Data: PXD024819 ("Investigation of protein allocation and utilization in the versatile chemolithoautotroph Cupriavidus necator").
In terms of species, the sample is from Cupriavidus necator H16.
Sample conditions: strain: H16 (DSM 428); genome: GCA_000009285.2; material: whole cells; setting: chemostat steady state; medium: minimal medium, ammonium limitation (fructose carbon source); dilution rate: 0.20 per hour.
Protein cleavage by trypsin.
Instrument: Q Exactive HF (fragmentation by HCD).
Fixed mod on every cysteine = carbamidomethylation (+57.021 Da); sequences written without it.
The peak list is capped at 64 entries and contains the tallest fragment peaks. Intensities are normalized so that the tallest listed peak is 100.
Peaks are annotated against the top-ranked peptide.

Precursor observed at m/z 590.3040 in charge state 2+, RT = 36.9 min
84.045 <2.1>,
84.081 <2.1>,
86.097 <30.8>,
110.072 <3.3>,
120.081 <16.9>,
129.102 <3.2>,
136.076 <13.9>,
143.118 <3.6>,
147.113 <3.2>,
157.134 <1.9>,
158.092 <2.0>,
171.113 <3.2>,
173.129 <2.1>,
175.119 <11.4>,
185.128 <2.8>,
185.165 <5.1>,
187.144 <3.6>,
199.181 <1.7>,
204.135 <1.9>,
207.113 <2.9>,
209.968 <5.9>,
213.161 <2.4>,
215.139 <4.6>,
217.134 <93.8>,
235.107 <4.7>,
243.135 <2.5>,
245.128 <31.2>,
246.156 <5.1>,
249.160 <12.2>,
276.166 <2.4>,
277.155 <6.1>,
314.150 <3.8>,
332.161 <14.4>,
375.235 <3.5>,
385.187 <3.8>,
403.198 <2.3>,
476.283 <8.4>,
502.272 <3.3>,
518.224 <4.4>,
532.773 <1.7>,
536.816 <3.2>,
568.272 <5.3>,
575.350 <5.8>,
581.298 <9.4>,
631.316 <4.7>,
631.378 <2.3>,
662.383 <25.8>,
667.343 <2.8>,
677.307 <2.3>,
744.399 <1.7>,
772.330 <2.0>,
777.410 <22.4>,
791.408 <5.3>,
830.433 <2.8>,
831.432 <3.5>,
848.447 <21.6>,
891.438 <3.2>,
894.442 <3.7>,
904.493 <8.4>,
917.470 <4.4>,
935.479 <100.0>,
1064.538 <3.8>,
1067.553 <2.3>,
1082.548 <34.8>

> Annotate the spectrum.
Imm-L/I at 86.097, Imm-F at 120.081, y1-17 at 158.092, y1 at 175.119, int(FS-28) at 207.113, a2 at 217.134, int(FS) at 235.107, b2 at 245.128, b3-18 at 314.150, b3 at 332.161, y3 at 375.235, b4-18 at 385.187, b4 at 403.198, y4 at 476.283, b5 at 518.224, y10-18^2 at 532.773, y5 at 575.350, precursor-18^2 at 581.298, y6 at 662.383, y7 at 777.410, y8-18 at 830.433, y8 at 848.447, y9-18 at 917.470, y9 at 935.479, y10-18 at 1064.538, y10 at 1082.548

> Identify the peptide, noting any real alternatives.
#1 PFSADSVTSLR [99%]
Probable co-eluting peptide: IYLCNSVIAK, 2+, precursor 590.82. Ions: y1 at 147.113, b2 at 277.155, y6 at 631.378, y7 at 791.408, y8 at 904.493, y9 at 1067.553